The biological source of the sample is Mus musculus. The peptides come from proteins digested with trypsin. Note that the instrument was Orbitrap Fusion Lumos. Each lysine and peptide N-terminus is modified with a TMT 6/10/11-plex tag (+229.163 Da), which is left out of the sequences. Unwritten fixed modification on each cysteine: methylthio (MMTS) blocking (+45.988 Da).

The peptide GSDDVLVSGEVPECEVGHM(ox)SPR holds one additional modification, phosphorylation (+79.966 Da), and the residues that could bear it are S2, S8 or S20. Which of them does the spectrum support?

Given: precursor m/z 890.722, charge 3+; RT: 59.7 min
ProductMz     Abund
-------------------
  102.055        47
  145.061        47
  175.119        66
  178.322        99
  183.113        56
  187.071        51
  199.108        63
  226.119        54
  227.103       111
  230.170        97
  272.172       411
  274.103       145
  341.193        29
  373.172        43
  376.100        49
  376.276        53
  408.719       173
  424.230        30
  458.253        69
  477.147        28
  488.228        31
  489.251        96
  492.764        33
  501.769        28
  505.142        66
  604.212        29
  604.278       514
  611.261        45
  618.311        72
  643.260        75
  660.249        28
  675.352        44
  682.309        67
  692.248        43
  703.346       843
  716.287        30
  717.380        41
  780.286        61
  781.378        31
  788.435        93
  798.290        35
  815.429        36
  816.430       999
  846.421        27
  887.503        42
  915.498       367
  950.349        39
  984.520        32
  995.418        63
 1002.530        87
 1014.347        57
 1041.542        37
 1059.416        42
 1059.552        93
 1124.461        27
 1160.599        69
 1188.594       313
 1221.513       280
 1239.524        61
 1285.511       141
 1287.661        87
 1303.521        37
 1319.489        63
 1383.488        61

Localization to S20 is in line with b_8+ at 1002.530, b_9+ at 1059.552 and b_10+ at 1188.594; localization to S8 is not. Compatible with b_4+ at 604.278, b_5+ at 703.346 and b_6+ at 816.430: S20. Not compatible: S2. The modification is located at S20, i.e. GSDDVLVSGEVPECEVGHM(ox)S(ph)PR.

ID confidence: high
Annotation: 175.119 [y_1+], 272.172 [y_2+], 780.286 [y_6+], 1383.488 [y_11+], 692.248 [y_11++], 489.251 [b_3+], 604.278 [b_4+], 703.346 [b_5+], 816.430 [b_6+], 915.498 [b_7+], 1002.530 [b_8+], 1059.552 [b_9+], 1188.594 [b_10+], 1287.661 [b_11+], 341.193 [y_3-H3PO4+], 488.228 [y_4-H3PO4+], 682.309 [y_6-H3PO4+], 716.287 [y_6-CH4SO+], 781.378 [y_7-H3PO4+], 1059.416 [y_9-H3PO4+], 1285.511 [y_11-H3PO4+], 1319.489 [y_11-CH4SO+], 643.260 [y_11-H3PO4++], 660.249 [y_11-CH4SO++], 984.520 [b_8-H2O+], 1041.542 [b_9-H2O+], 1239.524 [b_21-H2O++], 675.352 [a_5+], 788.435 [a_6+], 887.503 [a_7+], 1160.599 [a_10+], 145.061 [internal SG], 187.071 [internal GE], 199.108 [internal PE-CO], 227.103 [internal PE], 274.103 [internal SGE], 373.172 [internal VSGE], 376.100 [internal PEC], 505.142 [internal PECE], 604.212 [internal PECEV], 102.055 [E immonium], 230.170 [tag ion]